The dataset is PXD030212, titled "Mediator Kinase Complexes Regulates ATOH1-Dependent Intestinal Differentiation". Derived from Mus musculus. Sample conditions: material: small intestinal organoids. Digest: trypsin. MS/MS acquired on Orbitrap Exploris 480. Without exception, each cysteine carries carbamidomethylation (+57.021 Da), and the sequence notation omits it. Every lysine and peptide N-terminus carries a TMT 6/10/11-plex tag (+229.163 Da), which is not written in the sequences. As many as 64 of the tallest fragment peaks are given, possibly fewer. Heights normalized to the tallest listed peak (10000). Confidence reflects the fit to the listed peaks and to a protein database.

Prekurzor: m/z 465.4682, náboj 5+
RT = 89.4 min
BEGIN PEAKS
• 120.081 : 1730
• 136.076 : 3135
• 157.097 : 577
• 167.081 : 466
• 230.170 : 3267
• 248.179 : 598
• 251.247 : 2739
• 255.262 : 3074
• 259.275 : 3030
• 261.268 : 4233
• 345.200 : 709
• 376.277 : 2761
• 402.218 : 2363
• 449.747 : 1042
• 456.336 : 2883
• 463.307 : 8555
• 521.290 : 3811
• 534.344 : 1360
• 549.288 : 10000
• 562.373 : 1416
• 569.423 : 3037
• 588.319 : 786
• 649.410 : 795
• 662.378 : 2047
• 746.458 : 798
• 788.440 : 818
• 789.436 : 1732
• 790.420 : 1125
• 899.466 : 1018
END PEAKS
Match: N(deam)GFIQSLKDDPSVSK
Confidence in the match: 0.99
PTMs: deamidation on N1
Molecular formula: C95[13C]12H174N21[15N]3O32
Error: +0.3 ppm
Intensity explained: 60%
Protein: Immunoglobulin G-binding protein A (spa, P38507)
Organism: Staphylococcus aureus
Ion assignments:
BEGIN PEAKS
• 120.081 : 1730 "imm(F)"
• 136.076 : 3135 "n/a"
• 157.097 : 577 "n/a"
• 167.081 : 466 "n/a"
• 230.170 : 3267 "cleaved tag"
• 248.179 : 598 "n/a"
• 251.247 : 2739 "n/a"
• 255.262 : 3074 "n/a"
• 259.275 : 3030 "n/a"
• 261.268 : 4233 "n/a"
• 345.200 : 709 "b1"
• 376.277 : 2761 "y1"
• 402.218 : 2363 "b2"
• 449.747 : 1042 "n/a"
• 456.336 : 2883 "n/a"
• 463.307 : 8555 "y2"
• 521.290 : 3811 "a3"
• 534.344 : 1360 "n/a"
• 549.288 : 10000 "b3"
• 562.373 : 1416 "y3"
• 569.423 : 3037 "n/a"
• 588.319 : 786 "internal KDD"
• 649.410 : 795 "y4"
• 662.378 : 2047 "b4"
• 746.458 : 798 "y5"
• 788.440 : 818 "n/a"
• 789.436 : 1732 "b10++"
• 790.420 : 1125 "b5"
• 899.466 : 1018 "n/a"
END PEAKS